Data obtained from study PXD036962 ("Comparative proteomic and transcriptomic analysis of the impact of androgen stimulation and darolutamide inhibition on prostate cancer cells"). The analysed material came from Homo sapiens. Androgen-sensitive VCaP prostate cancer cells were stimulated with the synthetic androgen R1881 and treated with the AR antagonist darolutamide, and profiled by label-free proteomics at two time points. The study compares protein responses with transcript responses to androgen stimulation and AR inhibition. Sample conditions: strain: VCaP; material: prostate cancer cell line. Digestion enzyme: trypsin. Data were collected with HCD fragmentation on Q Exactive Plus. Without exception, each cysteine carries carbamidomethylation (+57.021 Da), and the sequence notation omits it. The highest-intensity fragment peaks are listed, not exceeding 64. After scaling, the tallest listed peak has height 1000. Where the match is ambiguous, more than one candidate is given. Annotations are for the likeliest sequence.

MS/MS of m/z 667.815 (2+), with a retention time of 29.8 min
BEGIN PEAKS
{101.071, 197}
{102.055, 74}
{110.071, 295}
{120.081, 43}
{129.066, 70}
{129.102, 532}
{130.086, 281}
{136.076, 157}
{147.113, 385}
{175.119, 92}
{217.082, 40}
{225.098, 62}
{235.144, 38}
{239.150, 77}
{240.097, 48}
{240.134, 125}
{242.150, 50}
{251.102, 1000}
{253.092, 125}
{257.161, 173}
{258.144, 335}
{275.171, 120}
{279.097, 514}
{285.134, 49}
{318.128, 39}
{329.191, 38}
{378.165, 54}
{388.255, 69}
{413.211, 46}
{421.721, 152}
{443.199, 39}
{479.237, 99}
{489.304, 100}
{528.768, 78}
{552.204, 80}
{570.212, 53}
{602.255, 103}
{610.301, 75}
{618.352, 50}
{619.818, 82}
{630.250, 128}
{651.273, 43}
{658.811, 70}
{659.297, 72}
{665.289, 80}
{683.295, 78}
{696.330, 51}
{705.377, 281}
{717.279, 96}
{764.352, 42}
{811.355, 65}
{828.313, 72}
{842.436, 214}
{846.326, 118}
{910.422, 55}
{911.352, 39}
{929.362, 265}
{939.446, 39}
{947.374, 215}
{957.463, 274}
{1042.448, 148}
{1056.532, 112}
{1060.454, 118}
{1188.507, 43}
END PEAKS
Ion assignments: 251.102 is a2 | 129.102 is y1-H2O | 279.097 is b2 | 147.113 is y1 | 258.144 is y2-NH3 | 110.071 is H immonium | 130.086 is y1-NH3 | 705.377 is y6 | 957.463 is y8 | 929.362 is b8-H2O | 947.374 is b8 | 842.436 is y7 | 101.071 is Q immonium | 257.161 is y2-H2O | 136.076 is Y immonium | 421.721 is y7 2+ | 1042.448 is b9-H2O | 630.250 is b5 | 253.092 is internal DH | 275.171 is y2 | 846.326 is b7 | 1060.454 is b9 | 1056.532 is y9 | 602.255 is a5 | 489.304 is y4 | 479.237 is y8 2+ | 717.279 is b6 | 528.768 is y9 2+ | 610.301 is y10 2+ | 102.055 is E immonium | 659.297 is precursor-NH3 2+ | 828.313 is b7-H2O | 658.811 is precursor-H2O 2+ | 388.255 is y3 | 225.098 is internal HS | 378.165 is b3 | 242.150 is internal LQ | 413.211 is y7-NH3 2+ | 1188.507 is b10 | 217.082 is internal SE | 939.446 is y8-H2O | 318.128 is internal SET
Putative peptide: DYVDHSETLQK
How sure: high
PTMs: none | Matched intensity: 85% | Cleavages seen: 10 of 10 | Precursor neutral mass: 1333.615 Da | Order not shown by the fragments: none